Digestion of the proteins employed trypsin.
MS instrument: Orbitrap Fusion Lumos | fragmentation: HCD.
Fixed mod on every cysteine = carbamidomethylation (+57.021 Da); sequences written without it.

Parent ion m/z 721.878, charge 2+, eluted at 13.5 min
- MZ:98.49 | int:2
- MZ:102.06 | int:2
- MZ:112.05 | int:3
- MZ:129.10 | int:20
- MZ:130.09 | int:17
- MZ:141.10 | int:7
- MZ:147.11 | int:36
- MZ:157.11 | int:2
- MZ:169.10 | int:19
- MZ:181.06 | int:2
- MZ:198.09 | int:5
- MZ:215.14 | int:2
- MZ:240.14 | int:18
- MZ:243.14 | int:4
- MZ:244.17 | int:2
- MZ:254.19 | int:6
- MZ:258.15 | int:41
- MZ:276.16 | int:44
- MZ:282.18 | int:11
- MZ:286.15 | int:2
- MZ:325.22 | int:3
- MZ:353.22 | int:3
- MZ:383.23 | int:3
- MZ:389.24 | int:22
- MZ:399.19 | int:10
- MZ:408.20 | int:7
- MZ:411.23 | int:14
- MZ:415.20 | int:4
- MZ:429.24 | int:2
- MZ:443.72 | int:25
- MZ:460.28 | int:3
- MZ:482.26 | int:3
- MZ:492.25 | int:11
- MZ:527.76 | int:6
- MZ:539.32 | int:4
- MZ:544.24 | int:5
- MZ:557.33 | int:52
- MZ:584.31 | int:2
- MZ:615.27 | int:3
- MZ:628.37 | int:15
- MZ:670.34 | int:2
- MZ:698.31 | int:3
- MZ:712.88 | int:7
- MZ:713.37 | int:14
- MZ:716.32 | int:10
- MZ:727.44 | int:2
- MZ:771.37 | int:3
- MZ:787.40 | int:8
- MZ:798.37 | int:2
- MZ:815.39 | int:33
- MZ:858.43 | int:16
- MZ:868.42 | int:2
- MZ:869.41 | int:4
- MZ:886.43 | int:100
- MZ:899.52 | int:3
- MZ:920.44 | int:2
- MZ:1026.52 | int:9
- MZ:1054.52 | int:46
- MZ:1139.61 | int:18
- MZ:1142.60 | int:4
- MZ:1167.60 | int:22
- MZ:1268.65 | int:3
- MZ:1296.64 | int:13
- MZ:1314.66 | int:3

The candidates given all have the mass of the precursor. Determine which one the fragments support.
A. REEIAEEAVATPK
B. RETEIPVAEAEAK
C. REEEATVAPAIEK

Answer: C
How many b and y ions match? 5 for A, 3 for B and 23 for C.

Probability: 99%
Fragment matches: 102.06 is Imm-E, 129.10 is y1-H2O, 130.09 is y1-NH3, 141.10 is AP-CO internal, 147.11 is y1, 169.10 is AP internal, 215.14 is IE-CO internal, 240.14 is APA internal, 243.14 is IE internal, 258.15 is y2-H2O, 276.16 is y2, 282.18 is PAI internal, 286.15 is b2, 353.22 is APAI internal, 389.24 is y3, 399.19 is b7-H2O 2+, 408.20 is b7 2+, 411.23 is PAIE internal, 415.20 is b3, 443.72 is b8 2+, 460.28 is y4, 492.25 is b9 2+, 527.76 is b10 2+, 539.32 is y5-H2O, 544.24 is b4, 557.33 is y5, 584.31 is b11 2+, 615.27 is b5, 628.37 is y6, 698.31 is b6-H2O, 712.88 is p-H2O 2+, 713.37 is p-NH3 2+, 716.32 is b6, 727.44 is y7, 787.40 is a7, 798.37 is b7-NH3, 815.39 is b7, 858.43 is a8, 868.42 is b8-H2O, 869.41 is b8-NH3, 886.43 is b8, 899.52 is y9, 1026.52 is a10, 1054.52 is b10, 1139.61 is y11-H2O, 1167.60 is b11, 1268.65 is y12-H2O, 1296.64 is b12